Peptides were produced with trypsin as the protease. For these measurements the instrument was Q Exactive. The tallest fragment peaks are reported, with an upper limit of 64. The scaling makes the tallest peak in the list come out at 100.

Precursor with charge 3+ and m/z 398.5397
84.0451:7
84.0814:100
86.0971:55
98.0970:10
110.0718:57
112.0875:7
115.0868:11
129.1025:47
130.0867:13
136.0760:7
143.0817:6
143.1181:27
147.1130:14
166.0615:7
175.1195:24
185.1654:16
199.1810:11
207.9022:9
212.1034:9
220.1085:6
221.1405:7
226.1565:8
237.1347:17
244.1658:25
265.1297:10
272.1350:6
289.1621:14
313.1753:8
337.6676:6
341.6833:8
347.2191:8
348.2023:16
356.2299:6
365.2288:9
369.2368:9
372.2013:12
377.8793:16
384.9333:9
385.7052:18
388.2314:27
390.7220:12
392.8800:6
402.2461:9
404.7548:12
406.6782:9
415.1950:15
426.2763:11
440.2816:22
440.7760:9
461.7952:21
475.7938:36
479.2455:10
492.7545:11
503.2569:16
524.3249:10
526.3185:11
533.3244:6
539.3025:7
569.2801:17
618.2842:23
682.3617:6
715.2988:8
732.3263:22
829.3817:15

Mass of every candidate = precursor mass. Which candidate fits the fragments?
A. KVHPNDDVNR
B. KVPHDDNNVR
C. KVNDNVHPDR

Answer: A
Match counts for b and y ions: 9 for A, 4 for B and 1 for C.

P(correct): 99%
Fragment assignments: 175.1195 is y(1) +R; 289.1621 is y(2) +N; 388.2314 is y(3) +V; 503.2569 is y(4) +D; 618.2842 is y(5) +D; 732.3263 is y(6) +N; 829.3817 is y(7) +P; 415.1950 is y(7)^2; 365.2288 is b(3) +KVH; 272.1350 is y(2)-NH3; 715.2988 is y(6)-NH3; 406.6782 is y(7)-NH3^2; 347.2191 is b(3)-H2O; 348.2023 is b(3)-NH3; 337.6676 is b(6)-NH3^2; 84.0814 is immonium K-NH3; 110.0718 is immonium H; 112.0875 is immonium R-NH3